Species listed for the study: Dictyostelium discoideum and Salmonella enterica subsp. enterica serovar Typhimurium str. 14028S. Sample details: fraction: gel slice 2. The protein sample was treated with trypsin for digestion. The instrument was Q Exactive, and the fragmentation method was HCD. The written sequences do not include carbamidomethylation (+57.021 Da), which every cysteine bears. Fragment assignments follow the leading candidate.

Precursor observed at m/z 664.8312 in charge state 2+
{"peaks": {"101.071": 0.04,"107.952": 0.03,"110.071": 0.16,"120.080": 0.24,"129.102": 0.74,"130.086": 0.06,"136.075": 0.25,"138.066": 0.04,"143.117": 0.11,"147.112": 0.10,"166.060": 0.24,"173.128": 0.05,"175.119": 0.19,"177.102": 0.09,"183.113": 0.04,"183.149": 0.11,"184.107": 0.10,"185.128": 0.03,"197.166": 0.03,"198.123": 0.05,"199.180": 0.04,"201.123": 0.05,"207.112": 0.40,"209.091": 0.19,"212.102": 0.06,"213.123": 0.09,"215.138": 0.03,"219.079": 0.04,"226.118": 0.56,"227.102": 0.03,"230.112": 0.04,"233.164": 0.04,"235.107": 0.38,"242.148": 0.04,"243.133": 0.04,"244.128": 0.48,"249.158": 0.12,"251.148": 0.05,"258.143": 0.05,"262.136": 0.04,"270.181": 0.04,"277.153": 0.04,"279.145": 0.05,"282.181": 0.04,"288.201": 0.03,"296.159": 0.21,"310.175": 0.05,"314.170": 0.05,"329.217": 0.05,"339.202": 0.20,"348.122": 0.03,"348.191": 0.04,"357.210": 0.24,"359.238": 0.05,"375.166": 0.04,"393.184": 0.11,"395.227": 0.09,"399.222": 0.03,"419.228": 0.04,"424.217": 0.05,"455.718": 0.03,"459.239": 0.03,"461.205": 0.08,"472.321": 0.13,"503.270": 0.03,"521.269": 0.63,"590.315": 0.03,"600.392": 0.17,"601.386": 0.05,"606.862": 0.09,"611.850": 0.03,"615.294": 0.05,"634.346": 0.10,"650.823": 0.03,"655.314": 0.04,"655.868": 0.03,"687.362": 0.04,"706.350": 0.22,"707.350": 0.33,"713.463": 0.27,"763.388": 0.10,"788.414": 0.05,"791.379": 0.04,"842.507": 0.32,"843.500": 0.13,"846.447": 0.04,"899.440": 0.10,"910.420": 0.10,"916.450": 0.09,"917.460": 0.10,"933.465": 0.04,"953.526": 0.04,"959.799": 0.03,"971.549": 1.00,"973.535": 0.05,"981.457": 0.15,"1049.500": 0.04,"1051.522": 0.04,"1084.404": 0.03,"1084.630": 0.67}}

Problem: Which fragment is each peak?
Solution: y(1) +K 147.112; y(2) +Y 310.175; y(3) +N 424.217; y(4) +P 521.269; y(5) +I 634.346; y(6) +E 763.388; y(7) +M[Oxidation] 910.420; y(7)++ 455.718; y(8) +A 981.457; b(2) +SF 235.107; b(3) +I 348.191; b(4) +A 419.228; y(1)-H2O 129.102; y(1)-NH3 130.086; a(2) 207.112; internal AM[Oxidation]E 348.122; internal PNY 375.166; internal IAM[Oxidation]E 461.205; F immonium 120.080; Y immonium 136.075

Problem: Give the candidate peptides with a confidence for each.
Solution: SFIAM[Oxidation]EIPNYK 99%
Probable co-eluting peptide: DKIEEIQLALR, 2+, precursor 664.38. Ions: y(1) 175.119; b(2) 244.128; y(2) 288.201; b(3) 357.210; y(3) 359.238; y(4) 472.321; b(5) 615.294; y(6) 713.463; y(7) 842.507; y(8) 971.549; y(9) 1084.630